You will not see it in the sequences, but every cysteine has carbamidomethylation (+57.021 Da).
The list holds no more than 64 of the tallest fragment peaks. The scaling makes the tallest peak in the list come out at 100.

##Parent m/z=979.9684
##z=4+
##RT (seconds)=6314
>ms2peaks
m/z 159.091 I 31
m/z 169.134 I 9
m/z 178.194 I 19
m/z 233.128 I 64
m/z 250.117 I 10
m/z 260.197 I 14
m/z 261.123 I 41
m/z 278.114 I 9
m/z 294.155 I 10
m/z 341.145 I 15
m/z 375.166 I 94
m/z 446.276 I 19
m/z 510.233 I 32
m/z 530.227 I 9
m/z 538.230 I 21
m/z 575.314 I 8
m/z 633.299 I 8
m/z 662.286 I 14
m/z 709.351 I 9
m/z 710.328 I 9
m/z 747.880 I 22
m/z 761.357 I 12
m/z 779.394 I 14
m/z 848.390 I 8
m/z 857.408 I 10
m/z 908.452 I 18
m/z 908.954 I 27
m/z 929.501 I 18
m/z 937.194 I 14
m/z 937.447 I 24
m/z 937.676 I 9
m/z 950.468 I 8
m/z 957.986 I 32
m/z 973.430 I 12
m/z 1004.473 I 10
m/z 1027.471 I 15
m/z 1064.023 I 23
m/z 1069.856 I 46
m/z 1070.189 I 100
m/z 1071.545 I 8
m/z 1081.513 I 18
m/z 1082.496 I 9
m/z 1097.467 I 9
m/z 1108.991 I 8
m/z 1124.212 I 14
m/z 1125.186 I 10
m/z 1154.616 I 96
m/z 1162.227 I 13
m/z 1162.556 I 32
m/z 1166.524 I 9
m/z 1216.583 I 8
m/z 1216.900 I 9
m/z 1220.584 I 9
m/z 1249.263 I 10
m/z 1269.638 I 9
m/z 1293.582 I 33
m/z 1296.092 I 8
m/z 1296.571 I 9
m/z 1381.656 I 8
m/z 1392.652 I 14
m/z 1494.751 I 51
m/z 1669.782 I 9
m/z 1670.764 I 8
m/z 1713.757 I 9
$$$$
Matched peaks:
260.197  y2
446.276  y3
575.314  y4
929.501  y8
1154.616  y10
1269.638  y11
1494.751  y13
747.880  y13²⁺
908.452  y16²⁺
957.986  y17²⁺
1064.023  y19²⁺
1004.473  y27³⁺
1069.856  y29³⁺
1124.212  y30³⁺
1162.227  y31³⁺
1216.583  y32³⁺
710.328  b6
530.227  b5-NH3
341.145  int PQD
375.166  int PYN
538.230  int PYNY
633.299  int PDVPSH
662.286  int PSHPQD
159.091  Imm-W
908.954  y16²⁺+i
1070.189  y29³⁺+i
1162.556  y31³⁺+i
Top candidate: ATPYNYPVPVRDDGNMPDVPSHPQDPQGPSLEWLK (90%)
Theoretical neutral mass: 3915.8526 Da
Bonds covered: 15 of 34
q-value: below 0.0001
Source protein: NADH dehydrogenase [ubiquinone] 1 alpha subcomplex subunit 3 (NDUFA3, O95167)
Location: 48-82
Observed mass: 3915.844 Da
Stretches of unproven order: A1-P3, P7-V8, P9-M16, P17-D18, P20-H22, P23-Q24, P26-Q27, G28-L31, L34-K35

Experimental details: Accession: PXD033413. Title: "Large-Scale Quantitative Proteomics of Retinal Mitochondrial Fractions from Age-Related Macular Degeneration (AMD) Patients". Sample from Homo sapiens. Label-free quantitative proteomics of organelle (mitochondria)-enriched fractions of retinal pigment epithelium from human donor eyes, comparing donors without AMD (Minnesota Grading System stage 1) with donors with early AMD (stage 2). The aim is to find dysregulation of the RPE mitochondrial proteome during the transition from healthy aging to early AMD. Conditions of this sample: material: retinal pigment epithelium, organelle-enriched fraction; clinical group: no AMD (Minnesota Grading System stage 1). Digestion of the proteins employed trypsin. Acquisition instrument: Orbitrap Fusion Lumos.